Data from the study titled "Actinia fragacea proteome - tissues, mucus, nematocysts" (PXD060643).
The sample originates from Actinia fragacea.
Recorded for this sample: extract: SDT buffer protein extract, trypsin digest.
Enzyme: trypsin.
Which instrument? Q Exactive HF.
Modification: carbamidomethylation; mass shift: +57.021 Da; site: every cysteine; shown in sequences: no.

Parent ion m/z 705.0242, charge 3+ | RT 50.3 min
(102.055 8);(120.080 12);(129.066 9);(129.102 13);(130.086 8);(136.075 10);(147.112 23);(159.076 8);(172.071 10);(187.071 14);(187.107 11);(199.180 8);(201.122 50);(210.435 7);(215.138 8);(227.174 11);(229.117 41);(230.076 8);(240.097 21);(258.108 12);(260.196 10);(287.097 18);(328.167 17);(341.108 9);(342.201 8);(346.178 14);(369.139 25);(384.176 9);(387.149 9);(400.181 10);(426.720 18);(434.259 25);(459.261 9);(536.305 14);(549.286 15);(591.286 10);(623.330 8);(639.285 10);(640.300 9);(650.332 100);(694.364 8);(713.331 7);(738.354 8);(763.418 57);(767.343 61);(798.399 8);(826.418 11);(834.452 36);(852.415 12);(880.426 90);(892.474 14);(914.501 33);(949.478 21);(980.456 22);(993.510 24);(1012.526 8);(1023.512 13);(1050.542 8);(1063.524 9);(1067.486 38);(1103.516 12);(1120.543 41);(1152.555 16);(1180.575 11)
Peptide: ADAPHFQIIGNDAITDSTVK, 50%; alternatively ADAPHFQILGNDAITDSTVK, 50%
Precursor neutral mass: 2112.051 Da
Fragment ions (best match): 120.080: F immonium | 129.102: y1-18 | 130.086: y1-17 | 147.112: y1 | 159.076: a2 | 172.071: internal GN | 187.071: b2 | 199.180: internal II-28 | 201.122: internal TV | 215.138: internal IT | 227.174: internal II | 230.076: internal ND | 240.097: b3-18 | 258.108: b3 | 287.097: internal GND | 384.176: b7(2+) | 400.181: internal IGND | 434.259: y4 | 549.286: y5 | 623.330: internal PHFQI | 639.285: b6 | 640.300: b12(2+) | 650.332: y6 | 763.418: y7 | 767.343: b7 | 834.452: y8 | 880.426: b8 | 949.478: y9 | 993.510: b9 | 1063.524: y10 | 1103.516: y11-17 | 1120.543: y11
Likely also present: DIISGANFNGCLK [z=2] - 229.117: b2 | 260.196: y2 | 342.201: b3 | 591.286: y5 | 738.354: y6 | 980.456: y9 | 1067.486: y10 | 1180.575: y11